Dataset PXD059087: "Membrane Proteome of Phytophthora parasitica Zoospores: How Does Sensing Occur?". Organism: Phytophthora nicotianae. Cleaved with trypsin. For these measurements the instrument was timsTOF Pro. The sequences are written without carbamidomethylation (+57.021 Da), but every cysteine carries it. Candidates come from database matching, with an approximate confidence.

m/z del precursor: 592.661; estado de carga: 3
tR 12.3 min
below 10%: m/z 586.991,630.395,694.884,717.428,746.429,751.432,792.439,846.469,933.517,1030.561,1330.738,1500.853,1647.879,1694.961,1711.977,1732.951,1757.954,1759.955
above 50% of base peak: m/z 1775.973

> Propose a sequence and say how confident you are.
1. KM[Oxidation]LGATKPSESALGTIR (confidence 0.99)

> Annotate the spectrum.
mz,ion
586.99,parent-NH3+++
630.40,y6
717.43,y7
746.43,b7
792.44,b16-H2O++
846.47,y8
933.52,y9
1030.56,y10
1330.74,y13
1500.85,y15
1647.88,y16
1775.97,parent

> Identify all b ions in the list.
b7.